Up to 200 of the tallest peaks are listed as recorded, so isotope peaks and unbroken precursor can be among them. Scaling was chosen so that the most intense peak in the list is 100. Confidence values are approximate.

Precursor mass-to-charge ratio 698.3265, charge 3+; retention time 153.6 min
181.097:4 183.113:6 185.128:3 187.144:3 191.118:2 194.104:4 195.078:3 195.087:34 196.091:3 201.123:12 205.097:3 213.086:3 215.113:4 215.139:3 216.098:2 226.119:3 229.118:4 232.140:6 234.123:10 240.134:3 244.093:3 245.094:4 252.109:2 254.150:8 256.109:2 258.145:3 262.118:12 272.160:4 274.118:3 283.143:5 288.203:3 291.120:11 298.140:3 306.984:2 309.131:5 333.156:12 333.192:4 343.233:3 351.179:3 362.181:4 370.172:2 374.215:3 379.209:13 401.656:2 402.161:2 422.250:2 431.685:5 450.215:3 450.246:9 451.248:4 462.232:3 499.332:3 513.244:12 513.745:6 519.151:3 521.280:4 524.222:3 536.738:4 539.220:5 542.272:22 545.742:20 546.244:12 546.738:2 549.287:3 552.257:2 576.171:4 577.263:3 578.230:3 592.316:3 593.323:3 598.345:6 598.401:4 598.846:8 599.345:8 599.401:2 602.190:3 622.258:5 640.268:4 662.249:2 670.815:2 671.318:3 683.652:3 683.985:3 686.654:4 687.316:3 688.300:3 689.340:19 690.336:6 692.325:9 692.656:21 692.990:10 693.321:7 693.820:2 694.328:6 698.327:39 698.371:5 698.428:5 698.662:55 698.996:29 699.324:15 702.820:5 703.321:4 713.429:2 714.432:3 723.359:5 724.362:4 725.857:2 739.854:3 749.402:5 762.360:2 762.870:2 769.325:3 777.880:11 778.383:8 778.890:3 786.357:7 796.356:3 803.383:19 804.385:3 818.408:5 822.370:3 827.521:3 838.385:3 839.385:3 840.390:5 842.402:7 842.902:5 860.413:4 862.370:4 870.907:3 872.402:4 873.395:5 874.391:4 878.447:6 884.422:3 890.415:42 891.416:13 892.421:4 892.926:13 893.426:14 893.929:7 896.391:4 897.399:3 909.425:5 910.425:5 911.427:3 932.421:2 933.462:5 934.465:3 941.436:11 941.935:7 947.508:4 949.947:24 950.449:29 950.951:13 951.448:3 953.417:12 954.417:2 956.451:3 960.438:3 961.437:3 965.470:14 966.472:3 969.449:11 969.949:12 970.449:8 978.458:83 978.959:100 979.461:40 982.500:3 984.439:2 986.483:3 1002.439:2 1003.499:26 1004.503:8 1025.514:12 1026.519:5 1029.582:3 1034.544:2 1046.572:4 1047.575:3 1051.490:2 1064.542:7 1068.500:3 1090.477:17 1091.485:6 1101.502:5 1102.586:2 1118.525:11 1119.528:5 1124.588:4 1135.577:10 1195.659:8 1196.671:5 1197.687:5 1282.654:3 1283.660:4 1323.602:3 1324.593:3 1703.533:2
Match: unknown

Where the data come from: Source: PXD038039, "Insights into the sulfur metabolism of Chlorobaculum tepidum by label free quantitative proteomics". The sample is from Chlorobaculum tepidum TLS. The protease here was trypsin. The fragments were produced by HCD.